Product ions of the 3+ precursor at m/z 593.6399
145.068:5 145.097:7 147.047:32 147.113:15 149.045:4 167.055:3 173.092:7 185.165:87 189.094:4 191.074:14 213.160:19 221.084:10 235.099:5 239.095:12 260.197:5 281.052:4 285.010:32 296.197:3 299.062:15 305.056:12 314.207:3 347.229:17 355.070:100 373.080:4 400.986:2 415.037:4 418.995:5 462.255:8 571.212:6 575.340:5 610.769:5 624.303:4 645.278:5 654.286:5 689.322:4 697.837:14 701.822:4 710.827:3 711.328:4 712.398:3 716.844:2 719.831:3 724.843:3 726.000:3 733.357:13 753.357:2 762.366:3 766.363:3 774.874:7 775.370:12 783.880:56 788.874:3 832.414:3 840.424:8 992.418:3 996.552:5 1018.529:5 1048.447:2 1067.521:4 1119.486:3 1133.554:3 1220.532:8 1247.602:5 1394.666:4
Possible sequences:
- VITAFNDGLNHLDSLK and a sodium ion in place of a proton (+21.982 Da), position not fixed by the fragments - 0.90
Observed mass: 1777.898 Da
Fragment annotation: y1 147.113 | y2 260.197 | y3 347.229 | y4 462.255 | y5 575.340 | y6 712.398 | y9 996.552 | y10 1133.554 | y11 1247.602 | y11²⁺ 624.303 | y12 1394.666 | y12²⁺ 697.837 | y13²⁺ 733.357 | y14²⁺ 783.880 | y15²⁺ 840.424 | b2 213.160 | b3 314.207 | b10 1067.521 | b13²⁺ 716.844 | y12-NH3²⁺ 689.322 | y13-NH3²⁺ 724.843 | y14-H2O²⁺ 774.874 | y14-NH3²⁺ 775.370 | b3-H2O 296.197 | a2 185.165 | int TA-CO 145.097 | int TA 173.092

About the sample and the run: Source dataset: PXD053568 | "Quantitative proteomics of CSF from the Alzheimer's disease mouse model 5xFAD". The material is from Mus musculus. 5 µL CSF digested with LysC/trypsin in ammonium bicarbonate with deoxycholate, reduced and alkylated, STAGE-tip C18 desalting; EASY-nLC 1000, 120 min gradient, Q Exactive HF, DDA and DIA; label-free quantification. Proteins were digested with trypsin. Fragment spectra were generated by HCD and measured on Q Exactive HF.